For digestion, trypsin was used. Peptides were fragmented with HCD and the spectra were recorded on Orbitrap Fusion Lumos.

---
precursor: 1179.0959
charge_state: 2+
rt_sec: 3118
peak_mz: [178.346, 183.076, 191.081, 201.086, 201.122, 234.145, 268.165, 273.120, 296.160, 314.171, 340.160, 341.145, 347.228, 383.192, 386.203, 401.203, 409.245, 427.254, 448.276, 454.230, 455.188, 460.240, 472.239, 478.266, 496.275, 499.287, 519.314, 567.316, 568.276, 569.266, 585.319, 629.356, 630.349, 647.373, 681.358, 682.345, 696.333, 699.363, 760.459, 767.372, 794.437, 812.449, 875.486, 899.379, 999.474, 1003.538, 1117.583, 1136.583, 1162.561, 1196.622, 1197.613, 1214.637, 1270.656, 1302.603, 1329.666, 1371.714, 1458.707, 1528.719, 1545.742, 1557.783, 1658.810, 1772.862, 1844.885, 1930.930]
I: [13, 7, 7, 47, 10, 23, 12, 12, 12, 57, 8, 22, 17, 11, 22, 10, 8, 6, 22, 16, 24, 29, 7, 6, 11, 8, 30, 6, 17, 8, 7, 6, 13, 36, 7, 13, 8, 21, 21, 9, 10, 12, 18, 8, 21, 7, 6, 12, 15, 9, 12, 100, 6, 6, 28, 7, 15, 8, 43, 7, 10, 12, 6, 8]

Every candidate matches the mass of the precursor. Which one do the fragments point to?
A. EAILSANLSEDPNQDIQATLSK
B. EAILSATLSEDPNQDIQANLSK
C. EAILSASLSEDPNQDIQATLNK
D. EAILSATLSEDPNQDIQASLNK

(A)

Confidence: confident
Fragment matches: 1214.637: y11; 314.171: b3; 201.086: b2; 1545.742: y14; 647.373: y6; 519.314: y5; 1329.666: y12; 455.188: DPNQ internal; 234.145: y2; 448.276: y4; 386.203: LSAN internal; 760.459: y7; 699.363: b7; 875.486: y8; 568.276: PNQDI internal; 347.228: y3; 1458.707: y13; 630.349: y6-NH3; 682.345: b7-NH3; 296.160: b3-H2O; 812.449: b8; 273.120: SAN internal; 1772.862: y16; 1197.613: y11-NH3; 496.275: b5-H2O; 1658.810: y15; 794.437: b8-H2O; 201.122: LS internal; 1196.622: y11-H2O; 340.160: PNQ internal; 409.245: b4-H2O; 1528.719: y14-NH3; 1930.930: y18; 696.333: PNQDIQ internal; 183.076: b2-H2O; 681.358: b7-H2O; 1003.538: y9; 585.319: b6; 1117.583: y10; 629.356: y6-H2O; 427.254: b4; 567.316: b6-H2O